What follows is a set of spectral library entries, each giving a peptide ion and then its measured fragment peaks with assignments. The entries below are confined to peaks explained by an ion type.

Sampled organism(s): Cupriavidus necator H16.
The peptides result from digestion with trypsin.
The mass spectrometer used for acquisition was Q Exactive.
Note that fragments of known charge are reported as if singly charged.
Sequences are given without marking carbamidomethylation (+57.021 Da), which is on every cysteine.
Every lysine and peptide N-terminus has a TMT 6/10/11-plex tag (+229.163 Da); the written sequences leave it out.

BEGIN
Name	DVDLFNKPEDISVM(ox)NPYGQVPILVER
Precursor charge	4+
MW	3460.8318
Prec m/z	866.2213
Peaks
{101.072, 4} (imm(Q))
{104.054, 11} (imm(M))
{120.082, 14} (imm(F))
{136.077, 11} (imm(Y))
{175.120, 22} (y1)
{183.151, 11} (int. PI-CO)
{186.089, 6} (int. GQ)
{211.145, 9} (int. PI)
{227.104, 6} (int. PE)
{230.172, 25} (intact tag)
{233.130, 24} (int. PY-CO)
{261.125, 11} (int. PY)
{304.163, 6} (y2)
{318.147, 8} (int. PYG)
{324.230, 10} (int. PIL)
{342.132, 10} (int. PED)
{345.199, 8} (b1)
{403.231, 4} (y3)
{446.206, 14} (int. PYGQ)
{516.317, 9} (y4)
{545.273, 7} (int. PYGQV)
{559.295, 26} (b3)
{672.379, 12} (b4)
{709.425, 4} (y6-NH3)
{726.453, 100} (y6)
{819.447, 6} (b5)
{825.520, 17} (y7)
{933.487, 5} (b6)
{953.589, 4} (y8)
{1010.602, 58} (y9)
{1173.667, 16} (y10)
{1262.756, 12} (a7)
{1270.719, 42} (y11)
{1290.751, 84} (b7)
{1384.751, 6} (y12)
{1516.844, 9} (b9)
{1631.874, 74} (b10)
{1744.958, 26} (b11)
{1803.985, 7} (a12)
{1813.980, 43} (b12-H2O)
{1831.990, 60} (b12)
{1903.062, 12} (a13)
{1913.050, 21} (b13-H2O)
{1931.058, 35} (b13)
{2078.094, 11} (b14)
{2192.137, 13} (b15)
END
P(correct): 0.90

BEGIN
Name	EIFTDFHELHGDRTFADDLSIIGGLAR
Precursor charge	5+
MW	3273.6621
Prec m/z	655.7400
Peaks
{102.056, 6} (imm(E))
{110.072, 27} (imm(H))
{120.082, 26} (imm(F))
{158.093, 5} (y1-NH3)
{173.130, 5} (int. LS-CO)
{175.120, 16} (y1)
{201.125, 4} (int. LS)
{228.136, 8} (int. IGG)
{229.131, 4} (y2-NH3)
{230.172, 21} (intact tag)
{359.215, 6} (b1)
{416.263, 9} (y4)
{472.299, 4} (b2)
{473.285, 62} (y5)
{586.370, 34} (y6)
{699.453, 4} (y7)
{835.443, 23} (b5)
{982.514, 13} (b6)
{1119.571, 13} (b7)
{1248.614, 24} (b8)
{1361.697, 10} (b9)
{2261.090, 6} (b17)
{2358.100, 4} (b18-H2O)
{2376.117, 100} (b18)
{2489.210, 8} (b19)
{2558.219, 42} (b20-H2O)
{2576.226, 8} (b20)
END
P(correct): 0.99

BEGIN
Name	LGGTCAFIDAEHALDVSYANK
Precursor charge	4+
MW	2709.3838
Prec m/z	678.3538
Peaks
{102.056, 8} (imm(E))
{110.072, 44} (imm(H))
{120.082, 51} (imm(F))
{133.044, 5} (imm(C(cam)))
{136.077, 100} (imm(Y))
{209.104, 5} (int. HA)
{216.099, 7} (int. GGT)
{230.171, 50} (intact tag)
{338.148, 6} (int. AEH)
{343.256, 5} (b1)
{376.278, 64} (y1)
{437.217, 10} (int. HALD)
{473.294, 8} (y2-NH3)
{490.321, 55} (y2)
{544.330, 6} (y3-NH3)
{558.347, 6} (b4)
{561.358, 50} (y3)
{718.375, 13} (b5)
{724.420, 12} (y4)
{761.416, 5} (a6)
{789.415, 31} (b6)
{811.453, 6} (y5)
{936.484, 27} (b7)
{1049.571, 6} (b8)
{1164.593, 15} (b9)
{1235.633, 8} (b10)
{1364.677, 30} (b11)
{1473.739, 8} (a12)
{1501.736, 38} (b12)
{1572.772, 34} (b13)
{1685.854, 15} (b14)
{1800.884, 60} (b15)
{1968.974, 26} (b17-H2O)
END
P(correct): 0.99

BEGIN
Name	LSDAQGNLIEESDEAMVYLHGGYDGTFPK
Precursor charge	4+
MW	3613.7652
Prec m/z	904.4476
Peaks
{101.072, 8} (imm(Q))
{102.056, 12} (imm(E))
{104.054, 6} (imm(M))
{110.072, 23} (imm(H))
{120.082, 39} (imm(F))
{136.077, 47} (imm(Y))
{172.073, 8} (int. GN)
{201.088, 7} (int. EA)
{215.141, 6} (int. IE-CO)
{228.135, 7} (int. NL)
{230.172, 47} (intact tag)
{237.170, 10} (y2^2)
{241.084, 7} (int. EE-H2O)
{243.135, 10} (int. IE)
{245.078, 7} (int. DE)
{259.095, 5} (int. EE)
{274.105, 6} (int. SDA)
{316.115, 6} (int. DEA)
{343.256, 6} (b1)
{376.278, 39} (y1)
{403.148, 5} (int. SDEA)
{473.331, 100} (y2)
{545.316, 38} (b3)
{616.353, 43} (b4)
{620.398, 14} (y3)
{744.411, 40} (b5)
{778.469, 25} (y5)
{801.434, 40} (b6)
{887.481, 8} (a7)
{915.475, 90} (b7)
{1000.572, 6} (a8)
{1028.561, 96} (b8)
{1141.649, 17} (b9)
{1170.598, 29} (y9)
{1289.654, 5} (y10-H2O)
{1307.662, 38} (y10)
{1420.740, 12} (y11)
{1583.794, 7} (b13-H2O)
{1583.810, 9} (y12)
END
P(correct): 0.99

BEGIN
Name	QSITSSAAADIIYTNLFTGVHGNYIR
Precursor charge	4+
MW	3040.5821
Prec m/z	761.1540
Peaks
{110.072, 31} (imm(H))
{120.082, 100} (imm(F))
{136.077, 38} (imm(Y))
{175.120, 30} (y1)
{201.125, 14} (int. SI)
{216.099, 10} (int. TN)
{229.120, 9} (int. DI)
{230.172, 38} (intact tag)
{258.109, 12} (int. AAD)
{358.231, 15} (b1)
{445.264, 12} (b2)
{530.352, 9} (a3)
{558.347, 21} (b3)
{622.333, 14} (y5)
{659.395, 42} (b4)
{728.416, 12} (b5-H2O)
{759.391, 18} (y6)
{815.450, 28} (b6-H2O)
{833.460, 10} (b6)
{886.487, 28} (b7-H2O)
{904.497, 19} (b7)
{915.478, 26} (y8)
{975.536, 15} (b8)
{1016.528, 26} (y9)
{1161.596, 16} (b10)
{1163.596, 36} (y10)
{1491.764, 8} (y13)
{1654.832, 9} (y14)
END
P(correct): 0.99